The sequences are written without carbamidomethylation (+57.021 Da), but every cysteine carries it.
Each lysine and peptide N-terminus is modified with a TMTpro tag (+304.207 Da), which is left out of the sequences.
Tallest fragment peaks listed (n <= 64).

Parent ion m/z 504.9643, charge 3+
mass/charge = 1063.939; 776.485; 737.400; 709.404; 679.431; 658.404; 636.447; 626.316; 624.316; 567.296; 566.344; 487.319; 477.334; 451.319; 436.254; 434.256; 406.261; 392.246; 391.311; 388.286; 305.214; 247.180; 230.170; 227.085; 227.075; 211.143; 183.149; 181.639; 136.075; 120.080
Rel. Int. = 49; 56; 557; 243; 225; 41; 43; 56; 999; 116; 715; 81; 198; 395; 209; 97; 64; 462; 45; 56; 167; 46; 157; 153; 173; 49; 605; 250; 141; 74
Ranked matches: {"MMGLPIDK": 0.99}
Modifications: only the fixed ones
Chemical formula: C55[13C]14H119N11[15N]4O17S2
Calculated mass: 1511.8701 Da
Precursor mass error: +0.6 ppm
Cleavages seen: 7 of 7
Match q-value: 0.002
Neutral mass: 1511.871 Da
Residues the ladder does not order: none
Annotation: y1+ 451.319 | y2+ 566.344 | y3+ 679.431 | y4+ 776.485 | b1+ 436.254 | b2+ 567.296 | b3+ 624.316 | b4+ 737.400 | a4+ 709.404 | internal-LP-CO 183.149 | internal-LP 211.143 | whole tag 305.214

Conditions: Protease used: trypsin. Measured on Orbitrap Exploris 480. Where isotope peaks gave a fragment's charge, it was converted to its singly charged m/z.